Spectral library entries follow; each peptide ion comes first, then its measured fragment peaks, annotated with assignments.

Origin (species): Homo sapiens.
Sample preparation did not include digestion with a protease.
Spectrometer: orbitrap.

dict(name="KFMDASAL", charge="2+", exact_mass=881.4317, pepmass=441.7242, mass=[70.065, 72.081, 74.061, 84.045, 84.081, 86.097, 104.053, 110.071, 120.057, 120.081, 129.102, 131.081, 132.102, 136.076, 141.066, 153.102, 155.117, 157.133, 159.076, 165.055, 171.112, 182.081, 185.128, 203.139, 220.213, 239.090, 244.040, 248.174, 256.092, 276.170, 279.115, 283.128, 300.171, 302.044, 318.112, 319.212, 327.130, 345.140, 387.133, 389.197, 394.143, 397.151, 405.141, 406.249, 407.211, 416.223, 438.713, 458.164, 476.238, 504.232, 522.238, 553.329, 565.279, 575.262, 591.261, 593.271, 644.291, 645.273, 652.311, 662.298, 680.305, 723.349, 733.329, 751.342], h=[93, 62, 46, 15, 261, 999, 27, 35, 46, 68, 110, 25, 723, 150, 15, 24, 27, 93, 30, 46, 18, 100, 31, 173, 12, 16, 31, 21, 28, 23, 13, 31, 12, 37, 24, 19, 31, 12, 28, 34, 26, 11, 22, 11, 38, 12, 12, 12, 37, 11, 81, 13, 17, 13, 23, 62, 12, 22, 20, 221, 121, 31, 36, 91], ann=["", "", "", "", "immonium K-NH3", "immonium L/I", "immonium M", "", "", "immonium F", "", "AS-CO internal", "y1", "", "AS-H2O internal", "", "", "", "AS internal", "", "", "", "y2-H2O", "y2", "", "", "", "a2", "", "b2", "FM internal", "", "", "", "MDA internal", "", "", "DASA internal", "", "b3-H2O", "FMD internal", "", "MDAS internal", "", "b3", "", "", "", "y5", "b4-H2O", "b4", "", "a5", "b5-H2O", "", "b5", "", "", "a6", "b6-H2O", "b6", "a7", "b7-H2O", "b7"])
Assignment confidence: confident

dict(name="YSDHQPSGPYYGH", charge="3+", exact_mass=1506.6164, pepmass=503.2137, mass=[110.071, 115.087, 119.049, 120.081, 127.086, 129.102, 136.075, 149.044, 156.076, 165.054, 166.086, 178.086, 180.065, 182.081, 195.088, 213.098, 223.108, 233.128, 239.098, 253.093, 259.122, 261.122, 266.125, 279.134, 281.053, 299.061, 322.113, 333.103, 340.125, 344.976, 357.152, 359.028, 376.162, 381.150, 397.741, 398.241, 402.185, 415.037, 450.172, 466.770, 468.182, 469.769, 475.190, 520.212, 539.225, 582.287, 587.809, 631.244, 636.276, 683.306, 693.297, 694.310, 697.327, 699.337, 709.318, 727.335, 780.328, 872.346, 877.378, 887.432, 1162.547, 1392.642, 1469.711, 1507.610], h=[314, 26, 64, 162, 34, 96, 999, 36, 317, 44, 38, 24, 41, 100, 39, 207, 52, 54, 61, 64, 31, 32, 61, 193, 23, 326, 41, 122, 64, 71, 52, 71, 168, 43, 40, 106, 58, 111, 35, 41, 140, 35, 69, 64, 138, 25, 32, 199, 251, 59, 104, 52, 30, 91, 34, 153, 50, 27, 163, 130, 178, 118, 54, 127], ann=["immonium H", "", "", "", "", "", "immonium Y", "", "y1", "", "", "", "", "", "y2-H2O", "y2", "a2", "PY-CO internal", "", "DH internal", "", "PY internal", "HQ internal", "", "", "", "SDH-H2O internal", "", "SDH internal", "", "", "", "y3", "DHQ internal", "", "", "", "", "", "", "SDHQ internal", "", "", "", "y4", "", "", "b5", "y5", "", "y6", "", "", "", "", "", "y7", "b8", "y8", "", "", "", "", "precursor"])
Assignment confidence: confident

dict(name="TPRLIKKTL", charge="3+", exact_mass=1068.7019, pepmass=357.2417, mass=[74.058, 84.045, 84.081, 86.097, 110.071, 120.081, 129.102, 132.102, 136.076, 141.102, 169.098, 218.557, 220.652, 226.670, 233.150, 248.160, 254.160, 255.182, 257.197, 277.194, 287.008, 308.223, 323.557, 325.213, 336.563, 342.565, 343.235, 355.208, 359.031, 359.758, 361.242, 368.763, 378.741, 388.269, 414.257, 424.271, 436.311, 447.799, 452.336, 461.829, 468.296, 469.808, 471.324, 480.324, 489.338, 581.377, 608.420, 665.443, 691.461, 709.470, 713.127, 736.518, 756.474, 793.540, 801.541, 819.553, 837.565, 855.579, 879.593, 912.596, 950.654, 956.625, 968.661, 979.674], h=[641, 119, 379, 999, 36, 295, 718, 133, 62, 70, 27, 29, 65, 44, 156, 46, 54, 110, 72, 60, 48, 53, 163, 37, 31, 155, 28, 34, 40, 59, 97, 244, 56, 33, 69, 34, 25, 29, 57, 40, 121, 57, 26, 68, 168, 33, 316, 132, 25, 167, 344, 197, 111, 166, 123, 110, 442, 259, 38, 174, 275, 215, 867, 100], ann=["", "", "immonium K-NH3", "immonium L/I", "", "", "", "y1", "", "", "", "", "", "", "y2", "", "", "", "", "", "", "", "y8³⁺", "", "", "", "y3-H2O", "b3", "", "", "y3", "", "", "", "", "", "y7²⁺", "", "", "", "b4", "b8²⁺", "y4-H2O", "", "y4", "b5", "PRLIK internal", "", "b6-H2O", "b6", "", "PRLIKK internal", "", "", "", "b7-H2O", "b7", "", "", "", "y8-H2O", "", "y8", ""])
Assignment confidence: confident

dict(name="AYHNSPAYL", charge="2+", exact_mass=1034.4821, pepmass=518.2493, mass=[72.081, 74.061, 84.045, 84.081, 86.097, 87.056, 91.055, 101.071, 110.072, 115.087, 119.049, 119.082, 129.102, 132.102, 136.076, 165.054, 166.085, 169.097, 182.081, 207.112, 212.103, 218.219, 230.113, 233.128, 239.153, 249.159, 252.110, 278.138, 295.165, 321.654, 326.644, 339.139, 354.154, 369.175, 372.166, 379.203, 436.243, 458.212, 486.209, 486.785, 490.207, 507.229, 545.246, 555.229, 573.240, 599.254, 624.297, 652.280, 653.265, 670.292, 690.395, 692.350, 696.311, 713.331, 723.318, 724.304, 736.312, 741.330, 805.419, 876.397, 904.392], h=[74, 28, 32, 71, 411, 12, 19, 12, 94, 11, 32, 22, 79, 243, 999, 29, 13, 19, 45, 25, 12, 28, 23, 11, 47, 11, 51, 10, 139, 12, 15, 37, 30, 13, 112, 14, 10, 12, 95, 10, 15, 51, 16, 44, 208, 14, 12, 16, 15, 80, 97, 15, 30, 44, 32, 86, 12, 356, 40, 34, 44], ann=["", "", "", "", "immonium L/I", "immonium N", "", "", "immonium H", "", "", "", "", "y1", "immonium Y", "", "", "PA internal", "", "a2", "", "", "", "", "", "", "HN internal", "", "y2", "", "b6-H2O²⁺", "HNS internal", "b3-H2O", "", "b3", "", "", "a4", "b4", "", "", "", "a5", "b5-H2O", "b5", "", "", "b6-H2O", "b6-NH3", "b6", "", "", "", "a7", "b7-H2O", "b7-NH3", "", "b7", "", "a8", "b8"])
Assignment confidence: confident